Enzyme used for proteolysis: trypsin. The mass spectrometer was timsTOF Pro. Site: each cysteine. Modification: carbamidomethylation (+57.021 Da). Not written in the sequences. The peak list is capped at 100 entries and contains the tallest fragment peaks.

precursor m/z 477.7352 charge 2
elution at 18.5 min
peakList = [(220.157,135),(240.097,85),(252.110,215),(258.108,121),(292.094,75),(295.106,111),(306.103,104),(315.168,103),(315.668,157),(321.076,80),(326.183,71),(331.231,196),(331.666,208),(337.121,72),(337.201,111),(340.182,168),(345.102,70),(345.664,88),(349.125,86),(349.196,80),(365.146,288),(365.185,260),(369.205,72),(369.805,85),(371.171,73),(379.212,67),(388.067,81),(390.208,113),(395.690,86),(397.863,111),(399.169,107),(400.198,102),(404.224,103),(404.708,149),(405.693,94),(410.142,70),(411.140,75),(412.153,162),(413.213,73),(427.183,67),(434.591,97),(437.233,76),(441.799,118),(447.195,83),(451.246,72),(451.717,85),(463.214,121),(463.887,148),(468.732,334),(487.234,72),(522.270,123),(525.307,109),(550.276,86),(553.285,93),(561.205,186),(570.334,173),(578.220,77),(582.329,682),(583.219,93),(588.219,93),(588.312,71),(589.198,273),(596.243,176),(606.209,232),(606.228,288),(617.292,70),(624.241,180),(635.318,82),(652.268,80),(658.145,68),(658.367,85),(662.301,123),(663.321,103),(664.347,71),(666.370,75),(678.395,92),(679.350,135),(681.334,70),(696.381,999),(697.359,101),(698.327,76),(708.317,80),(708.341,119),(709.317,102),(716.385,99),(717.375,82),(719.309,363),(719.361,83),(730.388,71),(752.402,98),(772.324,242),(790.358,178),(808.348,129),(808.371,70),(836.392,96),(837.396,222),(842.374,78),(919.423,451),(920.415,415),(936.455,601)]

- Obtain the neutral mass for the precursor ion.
  M = (m/z − 1.00728) × 2 = 953.456 Da.

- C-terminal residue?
  Residue: lysine (K).

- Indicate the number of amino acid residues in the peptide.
  Its length is 9 residues.

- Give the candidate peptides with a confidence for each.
  - EENGGHIAK, 99%

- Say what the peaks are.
    331.231 y3
  340.182 y7-NH3++
  404.708 y8-NH3++
  412.153 b4-H2O
  413.213 y8++
  468.732 precursor-H2O++
  525.307 y5
  582.329 y6
  606.228 b6-H2O
  624.241 b6
  679.350 y7-NH3
  696.381 y7
  719.309 b7-H2O
  790.358 b8-H2O
  808.348 b8

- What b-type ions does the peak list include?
  b6 and b8.